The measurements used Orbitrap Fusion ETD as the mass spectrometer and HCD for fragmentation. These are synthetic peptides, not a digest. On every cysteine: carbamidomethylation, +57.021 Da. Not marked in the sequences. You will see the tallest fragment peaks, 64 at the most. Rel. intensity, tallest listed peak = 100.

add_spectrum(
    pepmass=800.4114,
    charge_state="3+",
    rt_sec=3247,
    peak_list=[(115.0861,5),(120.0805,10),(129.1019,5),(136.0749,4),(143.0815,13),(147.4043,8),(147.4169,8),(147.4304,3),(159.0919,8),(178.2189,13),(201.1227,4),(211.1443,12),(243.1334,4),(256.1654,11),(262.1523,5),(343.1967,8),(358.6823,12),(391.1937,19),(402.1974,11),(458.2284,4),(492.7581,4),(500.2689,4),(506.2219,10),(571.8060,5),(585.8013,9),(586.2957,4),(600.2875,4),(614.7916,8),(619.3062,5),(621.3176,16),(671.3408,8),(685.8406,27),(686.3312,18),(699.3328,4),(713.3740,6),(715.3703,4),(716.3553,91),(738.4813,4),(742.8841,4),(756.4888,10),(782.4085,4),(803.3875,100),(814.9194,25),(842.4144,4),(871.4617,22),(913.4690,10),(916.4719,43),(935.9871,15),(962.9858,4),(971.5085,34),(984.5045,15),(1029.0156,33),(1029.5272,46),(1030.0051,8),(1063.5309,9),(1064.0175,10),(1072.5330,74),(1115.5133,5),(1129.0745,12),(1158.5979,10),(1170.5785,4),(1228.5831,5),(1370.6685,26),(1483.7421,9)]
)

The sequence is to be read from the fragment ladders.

The 3+ precursor ion, m/z 800.4114, has neutral mass 2398.212 Da.

y ladder, read from the C-terminal end, beginning with water plus a proton (19.018):
y2 262.1523: +243.1345 = a mass that would fit D + K, or R + S
y3 391.1937: +129.0414 = E
y4 506.2219: +115.0282 = D
y5 619.3062: +113.0843 = L/I
y6 716.3553: +97.0491 = P
y7 803.3875: +87.0322 = S
y8 916.4719: +113.0844 = L/I
y10 1158.5979: +242.1260 = a mass that would fit E + L/I, or K + N
Between the last y ion and the whole peptide (MH+): 1240.62 = a stretch that the mass alone does not identify

The b series is read from the N-terminus and starts from a proton (1.007):
b2 143.0815: +142.0742 = tentatively A + A
b3 256.1654: +113.0839 = L/I
b4 343.1967: +87.0313 = S
b5 458.2284: +115.0317 = D
b ion 984.5045: +526.2761 = a stretch that the mass alone does not identify
b ion 1170.5785: +186.0740 = W
b ion 1370.6685: +200.0900 = a mass that would fit A + E
b ion 1483.7421: +113.0736 = L/I

Across the two ladders, b 1170.5785 to the complement of y 1158.5979: 71.05 = A
Across the two ladders, b 1370.6685 to the complement of y 1158.5979: 129.04 = E

Combined: <gap 142.0742>LSD<gap 526.2761>WAELLSPLDE<gap 243.1345>. These steps give only the mass of each gap. Mass does not tell L from I, so L stands for either.

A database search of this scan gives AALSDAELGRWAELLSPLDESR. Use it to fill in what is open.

The gap of 142.0742 is AA, calculated 142.074.
The gap of 526.2761 is AELGR, calculated 526.286.
The gap of 243.1345 is SR, calculated 243.133.
The whole peptide comes to 2398.213 Da, against 2398.212 measured.

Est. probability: 99%
Ions assigned:
262.1523 → y2+
391.1937 → y3+
506.2219 → y4+
619.3062 → y5+
716.3553 → y6+
358.6823 → y6++
803.3875 → y7+
402.1974 → y7++
916.4719 → y8+
1158.5979 → y10+
814.9194 → y14++
871.4617 → y15++
935.9871 → y16++
971.5085 → y17++
1029.0156 → y18++
1072.5330 → y19++
1129.0745 → y20++
143.0815 → b2+
256.1654 → b3+
343.1967 → b4+
458.2284 → b5+
984.5045 → b10+
492.7581 → b10++
1170.5785 → b11+
585.8013 → b11++
621.3176 → b12++
1370.6685 → b13+
685.8406 → b13++
1483.7421 → b14+
699.3328 → y6-NH3+
962.9858 → y17-NH3++
1063.5309 → y19-H2O++
1064.0175 → y19-NH3++
115.0861 → a2+
201.1227 → internal-LS
211.1443 → internal-PL
243.1334 → internal-EL
159.0919 → immonium W
586.2957 → b11++ 13C
686.3312 → b13++ 13C
1029.5272 → y18++ 13C